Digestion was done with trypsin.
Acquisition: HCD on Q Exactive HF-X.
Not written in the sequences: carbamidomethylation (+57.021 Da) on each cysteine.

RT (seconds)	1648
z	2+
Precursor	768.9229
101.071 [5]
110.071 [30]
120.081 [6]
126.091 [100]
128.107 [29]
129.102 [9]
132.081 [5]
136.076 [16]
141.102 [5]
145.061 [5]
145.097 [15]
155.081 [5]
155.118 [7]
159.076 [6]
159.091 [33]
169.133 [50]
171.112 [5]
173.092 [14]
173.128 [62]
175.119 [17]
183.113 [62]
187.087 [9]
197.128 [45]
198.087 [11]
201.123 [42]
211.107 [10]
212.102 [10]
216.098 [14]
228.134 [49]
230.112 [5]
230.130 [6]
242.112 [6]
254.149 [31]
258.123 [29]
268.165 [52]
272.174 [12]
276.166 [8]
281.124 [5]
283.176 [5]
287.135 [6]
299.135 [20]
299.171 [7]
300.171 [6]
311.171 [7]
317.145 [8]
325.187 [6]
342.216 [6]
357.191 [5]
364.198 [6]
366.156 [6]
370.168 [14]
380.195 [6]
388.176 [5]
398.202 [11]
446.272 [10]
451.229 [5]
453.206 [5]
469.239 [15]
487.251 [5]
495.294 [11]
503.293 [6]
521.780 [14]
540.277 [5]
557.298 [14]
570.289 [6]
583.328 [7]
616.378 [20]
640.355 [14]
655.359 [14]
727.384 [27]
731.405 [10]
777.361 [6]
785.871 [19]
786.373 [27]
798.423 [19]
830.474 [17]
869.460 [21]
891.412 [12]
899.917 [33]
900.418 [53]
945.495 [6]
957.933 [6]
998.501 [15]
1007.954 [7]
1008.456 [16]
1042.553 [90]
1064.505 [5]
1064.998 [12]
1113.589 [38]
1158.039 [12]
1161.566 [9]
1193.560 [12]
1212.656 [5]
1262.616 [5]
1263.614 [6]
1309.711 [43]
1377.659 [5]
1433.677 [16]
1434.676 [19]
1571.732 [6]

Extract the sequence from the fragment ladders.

Precursor m/z = 768.9229, charge = 2+, neutral mass = 1535.831 Da.

y series (read from the C-terminus; start 19.018, water plus a proton):
y1 175.119: +156.101 = R
y? 503.293: +328.174 = unidentified residues
y? 616.378: +113.085 = L/I
y? 731.405: +115.027 = D
y? 830.474: +99.069 = V
y? 945.495: +115.021 = D
y? 1042.553: +97.058 = P
y? 1113.589: +71.036 = A
y? 1212.656: +99.067 = V
y? 1309.711: +97.055 = P
End of the y ladder to MH+: 227.13 = a gap consistent with A + R, or L/I + N, or Q + V

With a proton (1.007) as the starting point, the b ladder from the N-terminus reads:
b2 228.134: +227.127 = a gap consistent with A + R, or L/I + N, or Q + V
b3 325.187: +97.053 = P
b5 495.294: +170.107 = a gap consistent with A + V, or G + L/I

So far the sequence reads (227.127 Da)PVAPDVDL(328.174 Da)R, with masses in place of the unread parts. Leu and Ile weigh the same, so both are written L.

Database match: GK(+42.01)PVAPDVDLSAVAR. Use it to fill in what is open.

The gap of 227.127 is GK(+42.01), calculated 227.127.
The gap of 328.174 is SAVA, calculated 328.175.
The whole peptide comes to 1535.831 Da, against 1535.831 measured.

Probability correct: 99%
Peak identities:
- 126.091: imm(K(ac)-NH3)
- 1042.553: y10
- 268.165: internal PVA
- 228.134: b2
- 1309.711: y13
- 1113.589: y11
- 616.378: y6
- 830.474: y8
- 175.119: y1
- 655.359: y13(2+)
- 521.780: y10(2+)
- 557.298: y11(2+)
- 495.294: b5
- 731.405: y7
- 211.107: b2-NH3
- 325.187: b3
- 945.495: y9
- 503.293: y5
- 1212.656: y12